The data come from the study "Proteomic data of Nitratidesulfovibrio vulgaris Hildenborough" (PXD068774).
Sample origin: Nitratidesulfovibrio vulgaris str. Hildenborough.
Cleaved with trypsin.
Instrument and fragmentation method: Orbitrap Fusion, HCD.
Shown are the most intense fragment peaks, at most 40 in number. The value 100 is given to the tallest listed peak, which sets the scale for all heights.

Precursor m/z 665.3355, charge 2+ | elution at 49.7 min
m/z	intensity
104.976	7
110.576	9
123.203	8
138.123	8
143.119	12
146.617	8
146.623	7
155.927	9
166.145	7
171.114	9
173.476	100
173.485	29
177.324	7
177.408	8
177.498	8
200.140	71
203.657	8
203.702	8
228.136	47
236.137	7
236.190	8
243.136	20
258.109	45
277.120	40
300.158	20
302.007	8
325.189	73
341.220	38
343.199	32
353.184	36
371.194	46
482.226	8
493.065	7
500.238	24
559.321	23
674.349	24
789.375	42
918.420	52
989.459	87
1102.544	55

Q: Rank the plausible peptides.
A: NLLAEN[Deamidated]DLAAER
ID confidence: 99%
Close rivals: none close

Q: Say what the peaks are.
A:
ion	m/z
y5	559.321
y6 +D	674.349
y7 +N[Deamidated]	789.375
y8 +E	918.420
y9 +A	989.459
y10 +L	1102.544
b2 +NL	228.136
b3 +L	341.220
a2	200.140
int. DLA	300.158
int. DLAA	371.194

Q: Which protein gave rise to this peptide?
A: L-lactate permease (DVU_2683, Q728C1), residues 263 to 274.

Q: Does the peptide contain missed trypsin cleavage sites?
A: None.

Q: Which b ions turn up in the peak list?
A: b2 and b3.